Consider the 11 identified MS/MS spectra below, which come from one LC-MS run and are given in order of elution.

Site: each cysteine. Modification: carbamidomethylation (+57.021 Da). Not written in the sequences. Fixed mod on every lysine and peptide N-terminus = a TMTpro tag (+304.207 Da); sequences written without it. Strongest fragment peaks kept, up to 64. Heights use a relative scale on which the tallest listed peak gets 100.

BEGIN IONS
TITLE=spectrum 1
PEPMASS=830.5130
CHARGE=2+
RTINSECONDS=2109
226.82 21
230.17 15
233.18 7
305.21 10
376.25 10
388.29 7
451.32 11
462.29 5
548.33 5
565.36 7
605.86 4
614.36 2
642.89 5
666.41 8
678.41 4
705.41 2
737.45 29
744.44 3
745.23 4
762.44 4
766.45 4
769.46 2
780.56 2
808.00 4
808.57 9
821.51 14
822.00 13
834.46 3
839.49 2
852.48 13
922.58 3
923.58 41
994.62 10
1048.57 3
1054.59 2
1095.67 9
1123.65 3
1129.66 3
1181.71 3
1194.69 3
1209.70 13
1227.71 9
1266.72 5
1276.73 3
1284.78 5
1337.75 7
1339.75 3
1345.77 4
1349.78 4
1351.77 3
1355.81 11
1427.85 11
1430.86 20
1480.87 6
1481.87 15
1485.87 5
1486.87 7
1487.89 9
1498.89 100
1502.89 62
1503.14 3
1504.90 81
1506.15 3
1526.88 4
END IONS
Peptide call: AKDATNK - firm, 99%
Formula: C54[13C]21H129N13[15N]6O21
Precursor error: -1.4 ppm
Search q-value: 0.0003
Observed mass: 1659.011 Da
Fragment annotation: 305.21 = tag ion, 376.25 = b1, 451.32 = y1, 548.33 = b5(2+), 565.36 = y2, 642.89 = y6(2+), 666.41 = y3, 737.45 = y4, 780.56 = a2, 821.51 = p-H2O(2+), 822.00 = p-NH3(2+), 834.46 = y5-H2O, 852.48 = y5, 923.58 = b3, 994.62 = b4, 1095.67 = b5, 1181.71 = a6, 1209.70 = b6, 1284.78 = y6

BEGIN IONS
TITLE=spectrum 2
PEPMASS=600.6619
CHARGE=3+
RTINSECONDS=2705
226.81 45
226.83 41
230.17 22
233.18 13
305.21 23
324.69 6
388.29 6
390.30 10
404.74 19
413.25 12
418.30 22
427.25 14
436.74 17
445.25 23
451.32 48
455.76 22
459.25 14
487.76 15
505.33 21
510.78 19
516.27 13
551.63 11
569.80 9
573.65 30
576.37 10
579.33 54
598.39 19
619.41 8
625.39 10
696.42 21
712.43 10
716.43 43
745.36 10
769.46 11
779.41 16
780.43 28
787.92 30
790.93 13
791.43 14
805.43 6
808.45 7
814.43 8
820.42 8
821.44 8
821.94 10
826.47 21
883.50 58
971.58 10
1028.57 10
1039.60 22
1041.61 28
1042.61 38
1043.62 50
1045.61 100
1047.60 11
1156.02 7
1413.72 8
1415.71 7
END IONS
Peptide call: LM(ox)TNHGGGNFK - firm, 99%
Formula: C66[13C]14H128N18[15N]4O22S
Precursor error: -0.4 ppm
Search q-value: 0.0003
Observed mass: 1798.964 Da
Fragment annotation: 305.21 = tag ion, 390.30 = a1, 418.30 = b1, 451.32 = y1, 459.25 = b5(2+), 487.76 = b6(2+), 510.78 = y7(2+), 516.27 = b7(2+), 579.33 = p-CH4SO(3+), 598.39 = y2, 712.43 = y3, 716.43 = b4-CH4SO, 769.46 = y4, 780.43 = b4, 826.47 = y5, 883.50 = y6

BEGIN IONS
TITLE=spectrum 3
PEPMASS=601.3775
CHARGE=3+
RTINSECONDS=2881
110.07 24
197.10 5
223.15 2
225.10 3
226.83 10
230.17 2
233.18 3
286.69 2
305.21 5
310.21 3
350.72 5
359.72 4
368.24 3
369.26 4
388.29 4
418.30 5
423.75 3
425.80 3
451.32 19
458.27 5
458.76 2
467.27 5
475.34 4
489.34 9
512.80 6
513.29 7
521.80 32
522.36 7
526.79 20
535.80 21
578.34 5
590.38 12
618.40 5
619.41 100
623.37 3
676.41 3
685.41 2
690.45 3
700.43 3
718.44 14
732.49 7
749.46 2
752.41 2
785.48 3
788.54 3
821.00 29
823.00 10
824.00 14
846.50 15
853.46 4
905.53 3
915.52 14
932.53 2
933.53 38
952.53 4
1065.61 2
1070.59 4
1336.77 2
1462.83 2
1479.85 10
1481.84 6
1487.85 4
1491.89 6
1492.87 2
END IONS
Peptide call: KIVTEGDK - good, 90%
Formula: C62[13C]21H143N13[15N]6O23
Precursor error: -1.3 ppm
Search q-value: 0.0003
Observed mass: 1801.111 Da
Fragment annotation: 305.21 = tag ion, 369.26 = b1(2+), 425.80 = b2(2+), 451.32 = y1, 475.34 = b3(2+), 590.38 = b5(2+), 623.37 = y3, 676.41 = b7(2+), 752.41 = y4, 853.46 = y5, 952.53 = y6, 1065.61 = y7
Probable second peptide in the scan: LATQQSHIPAK, charge 3, m/z 601.36; its peaks: 489.34 = b2, 522.36 = y2, 619.41 = y3, 718.44 = b4, 732.49 = y4, 846.50 = b5, 933.53 = b6, 1070.59 = b7

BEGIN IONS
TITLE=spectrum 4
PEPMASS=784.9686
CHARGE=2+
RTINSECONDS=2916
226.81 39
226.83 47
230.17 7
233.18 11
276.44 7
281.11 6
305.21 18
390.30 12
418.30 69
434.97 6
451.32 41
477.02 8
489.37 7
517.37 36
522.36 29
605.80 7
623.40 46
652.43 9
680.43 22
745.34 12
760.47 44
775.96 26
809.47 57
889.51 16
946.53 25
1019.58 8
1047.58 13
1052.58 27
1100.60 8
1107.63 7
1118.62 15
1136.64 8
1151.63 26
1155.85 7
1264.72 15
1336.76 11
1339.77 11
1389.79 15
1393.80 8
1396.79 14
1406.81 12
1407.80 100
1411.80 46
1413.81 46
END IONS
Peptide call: LVYEHTAK - firm, 99%
Formula: C60[13C]14H119N13[15N]4O19
Precursor error: +0.5 ppm
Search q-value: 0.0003
Observed mass: 1567.923 Da
Fragment annotation: 305.21 = tag ion, 390.30 = a1, 418.30 = b1, 451.32 = y1, 489.37 = a2, 517.37 = b2, 522.36 = y2, 623.40 = y3, 652.43 = a3, 680.43 = b3, 760.47 = y4, 775.96 = p-H2O(2+), 809.47 = b4, 889.51 = y5, 946.53 = b5, 1019.58 = a6, 1047.58 = b6, 1052.58 = y6, 1100.60 = b7-H2O, 1118.62 = b7, 1151.63 = y7

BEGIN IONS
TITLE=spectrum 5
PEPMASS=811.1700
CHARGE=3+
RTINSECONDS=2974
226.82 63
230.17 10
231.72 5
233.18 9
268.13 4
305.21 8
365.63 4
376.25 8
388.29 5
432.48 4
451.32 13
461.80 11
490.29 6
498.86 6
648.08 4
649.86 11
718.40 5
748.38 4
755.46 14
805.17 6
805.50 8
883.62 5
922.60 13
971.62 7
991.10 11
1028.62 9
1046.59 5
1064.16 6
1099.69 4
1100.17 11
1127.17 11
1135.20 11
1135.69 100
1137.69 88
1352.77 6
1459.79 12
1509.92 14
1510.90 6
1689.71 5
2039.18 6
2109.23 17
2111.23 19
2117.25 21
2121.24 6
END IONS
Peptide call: ANKPSAEELKK - firm, 99%
Formula: C84[13C]28H191N19[15N]8O30
Precursor error: -2.9 ppm
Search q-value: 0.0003
Observed mass: 2430.488 Da
Fragment annotation: 305.21 = tag ion, 376.25 = b1, 451.32 = y1, 461.80 = b3(2+), 490.29 = b2, 498.86 = y3(2+), 648.08 = y9(3+), 718.40 = b8(2+), 755.46 = y8(2+), 805.17 = p-H2O(3+), 805.50 = p-NH3(3+), 883.62 = y2, 922.60 = b3, 971.62 = y9(2+), 991.10 = b10(2+), 1509.92 = y8

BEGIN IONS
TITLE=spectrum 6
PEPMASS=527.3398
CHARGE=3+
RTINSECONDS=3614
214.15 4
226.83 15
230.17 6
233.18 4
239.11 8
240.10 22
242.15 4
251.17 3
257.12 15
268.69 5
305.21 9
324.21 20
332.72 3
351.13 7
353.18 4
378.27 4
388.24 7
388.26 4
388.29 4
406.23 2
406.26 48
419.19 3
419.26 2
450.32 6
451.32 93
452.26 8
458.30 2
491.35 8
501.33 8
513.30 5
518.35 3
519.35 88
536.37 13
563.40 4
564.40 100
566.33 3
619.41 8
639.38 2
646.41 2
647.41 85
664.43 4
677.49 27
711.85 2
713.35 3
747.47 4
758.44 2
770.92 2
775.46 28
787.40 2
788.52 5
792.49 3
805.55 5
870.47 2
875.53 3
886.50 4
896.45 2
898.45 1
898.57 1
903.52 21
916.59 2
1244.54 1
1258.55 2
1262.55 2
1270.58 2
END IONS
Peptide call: TLQQQIIK - firm, 99%
Formula: C59[13C]14H128N14[15N]4O19
Precursor error: +1.4 ppm
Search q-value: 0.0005
Observed mass: 1578.998 Da
Fragment annotation: 214.15 = internal-LQ-CO, 242.15 = internal-LQ, 257.12 = internal-QQ, 305.21 = tag ion, 378.27 = a1, 406.26 = b1, 451.32 = y1, 491.35 = a2, 501.33 = b2-H2O, 519.35 = b2, 564.40 = y2, 619.41 = a3, 647.41 = b3, 677.49 = y3, 747.47 = a4, 758.44 = b4-NH3, 775.46 = b4, 788.52 = y4-NH3, 805.55 = y4, 875.53 = a5, 886.50 = b5-NH3, 903.52 = b5, 916.59 = y5-NH3

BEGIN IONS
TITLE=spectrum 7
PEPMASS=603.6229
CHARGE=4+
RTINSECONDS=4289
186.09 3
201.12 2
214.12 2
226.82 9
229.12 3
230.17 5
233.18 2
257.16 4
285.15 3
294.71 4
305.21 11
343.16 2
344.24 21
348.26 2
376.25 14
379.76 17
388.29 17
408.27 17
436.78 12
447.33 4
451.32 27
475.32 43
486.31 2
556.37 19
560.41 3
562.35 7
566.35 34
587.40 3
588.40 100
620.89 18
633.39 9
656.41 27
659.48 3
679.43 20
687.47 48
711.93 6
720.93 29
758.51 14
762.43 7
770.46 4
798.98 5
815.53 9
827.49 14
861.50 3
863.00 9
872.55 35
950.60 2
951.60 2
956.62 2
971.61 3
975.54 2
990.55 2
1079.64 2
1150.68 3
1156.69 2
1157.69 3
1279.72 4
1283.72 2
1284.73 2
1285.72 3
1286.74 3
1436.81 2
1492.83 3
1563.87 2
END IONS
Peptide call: AVLVAGGVEAEKLDK - firm, 99%
Formula: C90[13C]21H190N20[15N]6O31
Precursor error: +0.3 ppm
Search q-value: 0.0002
Observed mass: 2410.462 Da
Fragment annotation: 186.09 = internal-AGG, 201.12 = internal-VE-CO, 214.12 = internal-GGV, 229.12 = internal-VE, 285.15 = internal-VAGG, 305.21 = tag ion, 343.16 = internal-GGVE, 348.26 = a1, 376.25 = b1, 447.33 = a2, 451.32 = y1, 475.32 = b2, 556.37 = y4(2+), 560.41 = a3, 562.35 = internal-EK, 566.35 = y2, 588.40 = b3, 620.89 = y5(2+), 633.39 = internal-AEK, 656.41 = y6(2+), 659.48 = a4, 679.43 = y3, 687.47 = b4, 711.93 = y7-H2O(2+), 720.93 = y7(2+), 758.51 = b5, 762.43 = internal-EAEK, 770.46 = y8(2+), 798.98 = y9(2+), 815.53 = b6, 827.49 = y10(2+), 863.00 = y11(2+), 872.55 = b7, 971.61 = b8

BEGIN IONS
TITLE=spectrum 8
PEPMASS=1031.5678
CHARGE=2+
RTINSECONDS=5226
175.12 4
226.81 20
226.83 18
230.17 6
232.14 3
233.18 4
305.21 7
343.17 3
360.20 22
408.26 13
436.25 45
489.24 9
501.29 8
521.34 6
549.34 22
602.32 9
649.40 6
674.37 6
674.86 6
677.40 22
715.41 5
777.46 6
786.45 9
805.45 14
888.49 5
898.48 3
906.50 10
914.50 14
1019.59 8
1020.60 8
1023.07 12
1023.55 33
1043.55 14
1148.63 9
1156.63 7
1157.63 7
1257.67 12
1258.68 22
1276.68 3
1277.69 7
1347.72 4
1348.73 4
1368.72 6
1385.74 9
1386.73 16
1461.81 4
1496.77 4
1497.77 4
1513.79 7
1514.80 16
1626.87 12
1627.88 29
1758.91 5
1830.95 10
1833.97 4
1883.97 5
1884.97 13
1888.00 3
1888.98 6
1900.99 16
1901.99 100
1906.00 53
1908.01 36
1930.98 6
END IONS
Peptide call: MLQQTIEQALLEQGR - firm, 99%
Formula: C82[13C]7H153N23[15N]2O28S
Precursor error: -0.1 ppm
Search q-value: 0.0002
Observed mass: 2061.121 Da
Fragment annotation: 175.12 = y1, 232.14 = y2, 305.21 = tag ion, 343.17 = y3-NH3, 360.20 = y3, 408.26 = a1, 436.25 = b1, 489.24 = y4, 521.34 = a2, 549.34 = b2, 602.32 = y5, 649.40 = a3, 677.40 = b3, 715.41 = y6, 777.46 = a4, 786.45 = y7, 805.45 = b4, 888.49 = b5-H2O, 906.50 = b5, 914.50 = y8, 1019.59 = b6, 1020.60 = b6 isotope, 1043.55 = y9, 1148.63 = b7, 1156.63 = y10, 1157.63 = y10 isotope, 1257.67 = y11, 1258.68 = b8-H2O, 1276.68 = b8, 1347.72 = b9, 1348.73 = b9 isotope, 1368.72 = y12-NH3, 1385.74 = y12, 1496.77 = y13-NH3, 1497.77 = y13-NH3 isotope, 1513.79 = y13, 1626.87 = y14, 1888.00 = b14

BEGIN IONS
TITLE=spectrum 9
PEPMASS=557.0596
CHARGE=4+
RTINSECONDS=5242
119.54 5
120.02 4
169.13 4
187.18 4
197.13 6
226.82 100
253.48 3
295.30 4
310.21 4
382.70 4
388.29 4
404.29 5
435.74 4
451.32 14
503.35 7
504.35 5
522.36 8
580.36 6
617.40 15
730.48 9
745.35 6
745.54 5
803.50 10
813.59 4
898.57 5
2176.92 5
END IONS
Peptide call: VVNIINAMEPEMEK - good, 90%
Formula: C85[13C]14H167N19[15N]4O29S2
Precursor error: +0.0 ppm
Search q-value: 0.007
Observed mass: 2224.209 Da
Fragment annotation: 404.29 = b1, 451.32 = y1, 503.35 = b2, 580.36 = y2, 617.40 = b3, 730.48 = b4

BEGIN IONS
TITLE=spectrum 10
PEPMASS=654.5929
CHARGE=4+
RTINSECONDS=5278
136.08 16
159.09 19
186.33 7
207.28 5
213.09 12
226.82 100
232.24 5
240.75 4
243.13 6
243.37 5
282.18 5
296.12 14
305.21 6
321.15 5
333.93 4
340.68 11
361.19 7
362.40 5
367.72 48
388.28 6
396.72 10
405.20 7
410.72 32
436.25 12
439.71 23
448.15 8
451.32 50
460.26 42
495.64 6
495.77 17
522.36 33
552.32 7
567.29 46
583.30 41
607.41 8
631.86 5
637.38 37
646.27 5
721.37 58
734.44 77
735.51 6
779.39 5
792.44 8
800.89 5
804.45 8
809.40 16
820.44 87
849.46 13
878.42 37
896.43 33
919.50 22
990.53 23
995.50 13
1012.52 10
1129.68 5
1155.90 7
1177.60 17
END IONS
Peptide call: MMPGVVALGEGAWYDPDAK - firm, 99%
Formula: C106[13C]14H185N23[15N]4O33S2
Precursor error: +0.2 ppm
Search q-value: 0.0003
Observed mass: 2614.342 Da
Fragment annotation: 136.08 = immonium Y, 159.09 = immonium W, 213.09 = internal-DP, 305.21 = tag ion, 367.72 = y4(2+), 436.25 = b1, 451.32 = y1, 522.36 = y2, 567.29 = b2, 637.38 = y3, 721.37 = b4, 734.44 = y4, 792.44 = a5, 820.44 = b5, 849.46 = y5, 919.50 = b6, 990.53 = b7, 995.50 = y6-NH3, 1012.52 = y6

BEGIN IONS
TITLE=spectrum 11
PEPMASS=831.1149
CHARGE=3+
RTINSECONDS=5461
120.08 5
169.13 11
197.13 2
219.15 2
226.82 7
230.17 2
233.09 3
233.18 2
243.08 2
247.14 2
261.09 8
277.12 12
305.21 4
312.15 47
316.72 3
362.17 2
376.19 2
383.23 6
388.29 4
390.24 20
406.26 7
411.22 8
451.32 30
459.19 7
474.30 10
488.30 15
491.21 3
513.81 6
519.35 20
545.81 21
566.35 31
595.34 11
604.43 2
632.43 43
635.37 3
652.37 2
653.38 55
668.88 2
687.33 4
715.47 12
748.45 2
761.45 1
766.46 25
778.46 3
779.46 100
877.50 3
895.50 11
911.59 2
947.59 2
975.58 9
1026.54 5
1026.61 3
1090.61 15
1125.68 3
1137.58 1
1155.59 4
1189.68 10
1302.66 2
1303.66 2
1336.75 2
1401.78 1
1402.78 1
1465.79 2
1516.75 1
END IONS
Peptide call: TIIM(ox)PVDVFEMELSDK - firm, 99%
Formula: C99[13C]14H185N19[15N]4O34S2
Precursor error: -0.7 ppm
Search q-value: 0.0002
Observed mass: 2490.323 Da
Fragment annotation: 120.08 = immonium F, 169.13 = internal-PV-CO, 197.13 = internal-PV, 219.15 = internal-VF-CO, 233.09 = internal-EM-CO, 243.08 = internal-EM-H2O, 247.14 = internal-VF, 261.09 = internal-EM, 277.12 = internal-FE, 305.21 = tag ion, 312.15 = internal-PVD, 362.17 = internal-DVF, 376.19 = internal-VFE, 406.26 = b1, 411.22 = internal-PVDV, 451.32 = y1, 459.19 = internal-M(ox)PVD, 491.21 = internal-DVFE, 519.35 = b2, 566.35 = y2, 604.43 = a3, 632.43 = b3, 635.37 = y3-H2O, 653.38 = y3, 687.33 = internal-PVDVFE, 715.47 = b4-CH4SO, 748.45 = y4-H2O, 761.45 = b4-H2O, 766.46 = y4, 779.46 = b4, 877.50 = y5-H2O, 895.50 = y5, 911.59 = b6-CH4SO, 947.59 = a6, 975.58 = b6, 1026.54 = y6, 1026.61 = b7-CH4SO, 1090.61 = b7, 1125.68 = b8-CH4SO, 1137.58 = y7-H2O, 1155.59 = y7, 1189.68 = b8, 1302.66 = y8, 1303.66 = y8 isotope, 1336.75 = b9, 1465.79 = b10, 1516.75 = y10

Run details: The peptides result from digestion with trypsin. The spectra were recorded on Orbitrap Fusion Lumos.